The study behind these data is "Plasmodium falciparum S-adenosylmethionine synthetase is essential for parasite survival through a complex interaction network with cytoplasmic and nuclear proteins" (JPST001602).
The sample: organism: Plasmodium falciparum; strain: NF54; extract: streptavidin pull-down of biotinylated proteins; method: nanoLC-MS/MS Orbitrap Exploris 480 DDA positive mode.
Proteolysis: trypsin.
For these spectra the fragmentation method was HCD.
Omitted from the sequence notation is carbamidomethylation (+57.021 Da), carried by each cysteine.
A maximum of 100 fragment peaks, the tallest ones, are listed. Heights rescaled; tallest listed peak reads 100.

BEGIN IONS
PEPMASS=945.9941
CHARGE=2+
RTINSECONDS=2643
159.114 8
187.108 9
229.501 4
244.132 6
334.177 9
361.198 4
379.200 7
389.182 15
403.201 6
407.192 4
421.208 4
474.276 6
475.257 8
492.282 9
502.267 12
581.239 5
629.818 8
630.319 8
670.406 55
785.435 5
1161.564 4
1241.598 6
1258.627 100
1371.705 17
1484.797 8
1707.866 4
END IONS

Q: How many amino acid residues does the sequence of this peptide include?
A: It has 16 residues.

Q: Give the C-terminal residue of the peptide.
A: R, that is, arginine.

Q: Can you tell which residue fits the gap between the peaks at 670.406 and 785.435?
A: Gap of 115.029 observed, consistent with residue mass 115.027 for aspartate (D).

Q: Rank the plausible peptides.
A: SVGYLLPNFDDPVIWR
Confidence in the match: very strong, 99%

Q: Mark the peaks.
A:
159.11,a2
187.11,b2
244.13,b3
334.18,int(GYL)
361.20,y2
379.20,a4
389.18,b4-H2O
407.19,b4
474.28,y3
502.27,b5-H2O
629.82,y10 2+
630.32,y10 2+ isotope
670.41,y5
785.44,y6
1161.56,y9
1241.60,y10-NH3
1258.63,y10
1371.71,y11
1484.80,y12

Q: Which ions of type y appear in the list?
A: y2, y3, y5, y6, y9, y10, y11 and y12.